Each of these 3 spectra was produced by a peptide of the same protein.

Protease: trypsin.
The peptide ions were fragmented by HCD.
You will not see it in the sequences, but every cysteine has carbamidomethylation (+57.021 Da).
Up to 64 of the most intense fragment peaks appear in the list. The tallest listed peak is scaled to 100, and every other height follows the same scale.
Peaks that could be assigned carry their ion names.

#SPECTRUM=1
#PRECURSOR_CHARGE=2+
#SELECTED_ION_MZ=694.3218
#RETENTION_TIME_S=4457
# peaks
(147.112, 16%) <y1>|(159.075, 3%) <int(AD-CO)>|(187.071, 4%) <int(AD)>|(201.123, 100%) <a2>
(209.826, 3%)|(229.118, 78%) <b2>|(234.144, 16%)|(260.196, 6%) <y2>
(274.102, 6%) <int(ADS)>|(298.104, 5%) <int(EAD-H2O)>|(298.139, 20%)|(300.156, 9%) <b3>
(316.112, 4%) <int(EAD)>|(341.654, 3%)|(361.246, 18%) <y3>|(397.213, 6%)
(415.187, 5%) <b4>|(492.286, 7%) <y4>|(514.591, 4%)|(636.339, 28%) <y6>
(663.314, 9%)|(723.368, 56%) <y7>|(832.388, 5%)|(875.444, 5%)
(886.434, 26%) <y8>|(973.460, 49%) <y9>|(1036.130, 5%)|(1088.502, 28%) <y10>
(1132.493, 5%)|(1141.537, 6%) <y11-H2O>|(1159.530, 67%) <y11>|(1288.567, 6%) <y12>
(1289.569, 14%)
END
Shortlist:
  VEADSYSGSMTLK	99%

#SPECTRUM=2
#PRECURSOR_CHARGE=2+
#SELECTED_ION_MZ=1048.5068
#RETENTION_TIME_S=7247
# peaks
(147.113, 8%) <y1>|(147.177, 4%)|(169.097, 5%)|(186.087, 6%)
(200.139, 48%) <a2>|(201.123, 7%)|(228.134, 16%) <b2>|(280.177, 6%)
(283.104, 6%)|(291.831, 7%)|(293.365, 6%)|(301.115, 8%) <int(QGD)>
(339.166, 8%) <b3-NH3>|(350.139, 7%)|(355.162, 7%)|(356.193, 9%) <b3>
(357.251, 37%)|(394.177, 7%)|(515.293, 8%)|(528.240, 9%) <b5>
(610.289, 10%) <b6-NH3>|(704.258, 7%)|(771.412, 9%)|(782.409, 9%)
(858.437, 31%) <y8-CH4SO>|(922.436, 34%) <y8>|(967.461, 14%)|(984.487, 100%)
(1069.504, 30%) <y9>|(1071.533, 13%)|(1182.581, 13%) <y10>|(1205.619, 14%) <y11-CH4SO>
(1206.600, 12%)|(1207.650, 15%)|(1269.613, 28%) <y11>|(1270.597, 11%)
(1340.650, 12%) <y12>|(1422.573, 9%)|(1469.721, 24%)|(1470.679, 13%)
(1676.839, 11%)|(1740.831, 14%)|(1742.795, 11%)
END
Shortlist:
  NIQGDVEASLFSGQM[Oxidation]NIEK	99%

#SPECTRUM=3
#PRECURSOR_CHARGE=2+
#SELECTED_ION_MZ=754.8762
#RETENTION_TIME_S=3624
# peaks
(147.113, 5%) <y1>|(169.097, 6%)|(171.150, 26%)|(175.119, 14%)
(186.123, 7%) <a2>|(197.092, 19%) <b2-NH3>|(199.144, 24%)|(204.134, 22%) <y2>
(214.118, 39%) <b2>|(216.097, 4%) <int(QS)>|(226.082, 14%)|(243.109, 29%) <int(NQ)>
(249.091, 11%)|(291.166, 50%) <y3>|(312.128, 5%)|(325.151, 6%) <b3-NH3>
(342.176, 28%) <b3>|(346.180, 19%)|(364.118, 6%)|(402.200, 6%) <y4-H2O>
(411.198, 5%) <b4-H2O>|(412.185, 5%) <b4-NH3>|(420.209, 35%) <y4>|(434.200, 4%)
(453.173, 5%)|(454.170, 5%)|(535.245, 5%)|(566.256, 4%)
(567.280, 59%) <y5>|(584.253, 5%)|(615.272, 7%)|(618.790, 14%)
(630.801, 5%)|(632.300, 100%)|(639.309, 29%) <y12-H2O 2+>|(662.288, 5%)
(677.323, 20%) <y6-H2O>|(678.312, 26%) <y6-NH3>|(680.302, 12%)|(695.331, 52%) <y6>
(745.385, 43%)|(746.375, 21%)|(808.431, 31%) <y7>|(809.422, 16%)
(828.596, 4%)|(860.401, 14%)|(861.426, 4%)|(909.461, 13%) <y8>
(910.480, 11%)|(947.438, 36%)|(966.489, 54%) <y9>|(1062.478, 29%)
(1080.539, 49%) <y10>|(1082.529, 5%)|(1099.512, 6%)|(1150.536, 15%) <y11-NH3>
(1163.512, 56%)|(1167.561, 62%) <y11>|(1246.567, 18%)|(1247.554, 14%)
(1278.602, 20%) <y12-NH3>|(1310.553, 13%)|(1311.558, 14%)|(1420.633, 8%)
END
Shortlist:
  VNQSNGTIQFESGK	90%
Likely co-fragmented peptide: VVM[Oxidation]TDSDLPTGSDR (2+), giving y1 175.119, b2 199.144, b3 346.180, y4 434.200, y5 535.245, y6 632.300, y7 745.385, y9 947.438, y11 1163.512, y12 1310.553

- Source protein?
  DUF4097 domain-containing protein (B9G79_08675, A0A1Z3N850, Bdellovibrio bacteriovorus).

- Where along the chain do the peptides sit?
  VEADSYSGSMTLK (170-182), NIQGDVEASLFSGQMNIEK (183-201), VNQSNGTIQFESGK (217-230).

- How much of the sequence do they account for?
  Covered: 46 of 333 residues = 14%.